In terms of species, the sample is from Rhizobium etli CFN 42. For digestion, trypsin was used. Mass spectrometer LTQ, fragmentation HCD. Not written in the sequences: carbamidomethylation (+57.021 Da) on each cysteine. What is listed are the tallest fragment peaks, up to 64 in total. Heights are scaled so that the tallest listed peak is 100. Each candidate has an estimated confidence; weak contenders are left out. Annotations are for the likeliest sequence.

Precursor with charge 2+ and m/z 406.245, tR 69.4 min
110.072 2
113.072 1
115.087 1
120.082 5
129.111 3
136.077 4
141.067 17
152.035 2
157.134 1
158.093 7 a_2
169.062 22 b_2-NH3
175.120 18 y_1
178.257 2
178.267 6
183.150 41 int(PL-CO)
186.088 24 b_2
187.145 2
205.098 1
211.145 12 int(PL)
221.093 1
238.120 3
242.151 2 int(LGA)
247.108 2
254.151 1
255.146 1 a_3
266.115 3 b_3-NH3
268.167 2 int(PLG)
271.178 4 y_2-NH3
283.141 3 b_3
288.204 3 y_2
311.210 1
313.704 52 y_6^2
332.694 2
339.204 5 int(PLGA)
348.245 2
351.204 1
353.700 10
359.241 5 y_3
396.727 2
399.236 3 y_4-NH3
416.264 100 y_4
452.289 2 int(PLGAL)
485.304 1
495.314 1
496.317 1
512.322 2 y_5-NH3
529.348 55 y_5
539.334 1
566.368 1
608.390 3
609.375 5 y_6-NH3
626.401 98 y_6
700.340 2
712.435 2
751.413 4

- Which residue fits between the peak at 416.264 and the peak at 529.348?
  The interval measures 113.084 and matches leucine or isoleucine (L/I), residue mass 113.084.

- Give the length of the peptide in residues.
  Peptide length = 8 residues.

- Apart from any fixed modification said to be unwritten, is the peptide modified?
  Negative.

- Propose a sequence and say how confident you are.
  {"ANPLGALR": "confident"}

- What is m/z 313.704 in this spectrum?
  m/z 313.704 is y_6^2: the last 6 residues (PLGALR), charge 2+.

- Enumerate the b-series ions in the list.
  b2 and b3.